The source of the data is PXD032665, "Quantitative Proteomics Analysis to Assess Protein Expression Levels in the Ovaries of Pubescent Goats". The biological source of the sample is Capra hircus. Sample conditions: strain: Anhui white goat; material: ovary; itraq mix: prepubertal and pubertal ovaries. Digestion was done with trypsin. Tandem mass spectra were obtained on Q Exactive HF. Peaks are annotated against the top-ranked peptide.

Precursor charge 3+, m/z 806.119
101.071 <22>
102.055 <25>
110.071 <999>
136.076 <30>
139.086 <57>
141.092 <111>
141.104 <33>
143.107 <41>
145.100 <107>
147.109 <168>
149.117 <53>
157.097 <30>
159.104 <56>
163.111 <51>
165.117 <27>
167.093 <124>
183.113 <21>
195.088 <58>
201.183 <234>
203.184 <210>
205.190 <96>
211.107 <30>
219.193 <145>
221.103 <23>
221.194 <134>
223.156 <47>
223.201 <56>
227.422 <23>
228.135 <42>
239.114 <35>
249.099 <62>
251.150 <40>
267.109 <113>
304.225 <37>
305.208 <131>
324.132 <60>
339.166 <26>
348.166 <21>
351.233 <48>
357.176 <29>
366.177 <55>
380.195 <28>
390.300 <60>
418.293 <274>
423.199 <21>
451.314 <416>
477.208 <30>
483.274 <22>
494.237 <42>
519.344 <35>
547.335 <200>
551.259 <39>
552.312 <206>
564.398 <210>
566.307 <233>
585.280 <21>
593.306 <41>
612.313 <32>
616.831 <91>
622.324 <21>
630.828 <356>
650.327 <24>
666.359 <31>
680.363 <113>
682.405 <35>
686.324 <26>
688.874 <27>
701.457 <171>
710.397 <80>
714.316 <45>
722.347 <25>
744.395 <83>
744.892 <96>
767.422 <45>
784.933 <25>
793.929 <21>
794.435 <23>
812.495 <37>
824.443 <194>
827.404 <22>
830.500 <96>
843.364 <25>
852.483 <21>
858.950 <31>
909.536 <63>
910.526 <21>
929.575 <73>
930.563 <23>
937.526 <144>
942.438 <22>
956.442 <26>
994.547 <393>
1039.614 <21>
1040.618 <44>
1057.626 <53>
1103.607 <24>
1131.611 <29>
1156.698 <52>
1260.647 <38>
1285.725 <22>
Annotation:
immonium H 110.071
y1 451.314
b7 994.547
b9(2+) 630.828
b1 418.293
b8(2+) 566.307
y2 564.398
b2 547.335
b5 824.443
y3 701.457
b6 937.526
GH-CO internal 167.093
b10(2+) 680.363
HE internal 267.109
b11(2+) isotope 744.892
y4 830.500
b11(2+) 744.395
b3 710.397
y5 929.575
a6 909.536
HE-H2O internal 249.099
GHE internal 324.132
a1 390.300
GH internal 195.088
HEV internal 366.177
y6 1057.626
y7 1156.698
y3(2+) 351.233
HI-CO internal 223.156
b4 767.422
VQ internal 228.135
HEVQ internal 494.237
HI internal 251.150
b9 1260.647
y4-H2O 812.495
a2 519.344
a3 682.405
HE-CO internal 239.114
immonium Y 136.076
EVQ internal 357.176
b8 1131.611
EVQ-H2O internal 339.166
immonium E 102.055
a8 1103.607
b12(2+) isotope 794.435
y8 1285.725
immonium Q 101.071
b12(2+) 793.929
GHEV internal 423.199
y6-H2O 1039.614
HEV-H2O internal 348.166
Ranked matches: {"[iTRAQ8plex]-IEYGGLGHEVQVEHIK[iTRAQ8plex]": 0.99}
Modified residues: an iTRAQ 8-plex tag on the N-terminus and an iTRAQ 8-plex tag on K16 | Formula: C95[13C]14H174N28[15N]2O31 | Theoretical neutral mass: 2415.3372 Da | Matched intensity: 66% | Cleavages seen: 15 of 15 | Neutral mass: 2415.335 Da | Order taken from the database: none